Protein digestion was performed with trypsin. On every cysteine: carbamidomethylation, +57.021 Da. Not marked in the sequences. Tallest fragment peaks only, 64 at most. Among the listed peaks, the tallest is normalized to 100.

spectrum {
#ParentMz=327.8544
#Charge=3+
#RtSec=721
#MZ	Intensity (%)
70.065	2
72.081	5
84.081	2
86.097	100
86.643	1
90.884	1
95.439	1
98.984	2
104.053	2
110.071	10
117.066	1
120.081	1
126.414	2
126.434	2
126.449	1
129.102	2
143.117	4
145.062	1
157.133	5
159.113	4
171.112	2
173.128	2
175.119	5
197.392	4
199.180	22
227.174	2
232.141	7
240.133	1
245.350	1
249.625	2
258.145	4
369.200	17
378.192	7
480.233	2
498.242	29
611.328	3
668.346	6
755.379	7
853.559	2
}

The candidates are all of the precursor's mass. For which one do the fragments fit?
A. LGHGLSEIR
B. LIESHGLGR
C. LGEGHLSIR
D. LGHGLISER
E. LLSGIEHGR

It is E, LLSGIEHGR. Matching the b and y ions to the spectrum gives 2 for A, 5 for B, 2 for C, 2 for D and 10 for E.

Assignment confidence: firm, 99%
Labelled peaks: 175.12: y1 | 232.14: y2 | 369.20: y3 | 498.24: y4 | 249.63: y4 2+ | 611.33: y5 | 668.35: y6 | 755.38: y7 | 378.19: y7 2+ | 227.17: b2 | 480.23: y4-H2O | 199.18: a2 | 117.07: int(SG-CO) | 143.12: int(GI-CO) | 145.06: int(SG) | 171.11: int(GI) | 240.13: int(LSG-H2O) | 258.15: int(LSG) | 86.10: imm(L/I) | 110.07: imm(H)